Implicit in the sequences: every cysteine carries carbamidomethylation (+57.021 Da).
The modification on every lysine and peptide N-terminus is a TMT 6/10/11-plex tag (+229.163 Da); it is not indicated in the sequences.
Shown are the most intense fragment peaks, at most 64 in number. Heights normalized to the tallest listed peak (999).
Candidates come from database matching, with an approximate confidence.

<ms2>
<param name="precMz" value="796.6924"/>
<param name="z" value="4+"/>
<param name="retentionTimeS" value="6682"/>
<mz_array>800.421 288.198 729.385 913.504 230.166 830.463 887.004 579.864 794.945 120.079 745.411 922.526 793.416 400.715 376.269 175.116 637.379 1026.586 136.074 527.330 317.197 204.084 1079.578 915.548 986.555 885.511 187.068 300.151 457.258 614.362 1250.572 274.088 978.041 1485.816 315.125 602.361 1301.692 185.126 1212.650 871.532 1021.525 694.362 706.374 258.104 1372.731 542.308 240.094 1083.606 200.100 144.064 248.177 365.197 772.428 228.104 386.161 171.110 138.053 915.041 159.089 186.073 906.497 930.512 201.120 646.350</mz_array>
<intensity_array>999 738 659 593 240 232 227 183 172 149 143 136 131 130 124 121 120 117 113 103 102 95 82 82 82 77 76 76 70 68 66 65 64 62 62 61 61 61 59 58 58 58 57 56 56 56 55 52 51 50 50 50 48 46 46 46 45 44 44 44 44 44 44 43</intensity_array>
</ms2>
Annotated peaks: 175.116 (y1) | 288.198 (y2) | 579.864 (y8++) | 637.379 (y9++) | 745.411 (y11++) | 794.945 (y12++) | 830.463 (y13++) | 887.004 (y14++) | 922.526 (y15++) | 986.555 (y16++) | 1079.578 (y18++) | 317.197 (b1) | 527.330 (b3) | 614.362 (b4) | 729.385 (b5) | 800.421 (b6) | 913.504 (b7) | 1026.586 (b8) | 1083.606 (b9) | 1212.650 (b10) | 978.041 (y16-NH3++) | 772.428 (a6) | 885.511 (a7) | 171.110 (internal-LG) | 185.126 (internal-AI) | 187.068 (internal-DA) | 200.100 (internal-QA) | 201.120 (internal-LS) | 240.094 (internal-EQ-H2O) | 258.104 (internal-EQ) | 300.151 (internal-DAI) | 315.125 (internal-GEQ) | 386.161 (internal-GEQA) | 230.166 (intact tag)
Suggested sequence: SPLSDAILGEQALAVTDDKVSVLDLR
Match confidence: 0.99
Elemental formula: C134[13C]8H241N33[15N]2O46
Theoretical neutral mass: 3182.7804 Da
Mass error: -12.5 ppm
Intensity explained: 74%
Bonds covered: 18 of 25
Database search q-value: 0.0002

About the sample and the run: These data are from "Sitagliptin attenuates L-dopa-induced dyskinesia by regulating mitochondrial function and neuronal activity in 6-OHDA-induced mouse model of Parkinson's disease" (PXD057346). The sample analysed here came from Mus musculus. Striatal proteins digested on S-Trap with trypsin/LysC, TMT 11-plex labelled, pooled, high-pH reversed-phase fractionated into 24 fractions; nanoLC on C18 with Orbitrap Exploris 240 plus FAIMS Pro (CV -45/-60), HCD MS/MS. The sample: run type: fraction series; material: striatum; mixed conditions: vehicle + L-dopa and sitagliptin + L-dopa; fraction: fraction 05. The digestion used trypsin. Run on Orbitrap Exploris 240, fragmented with HCD.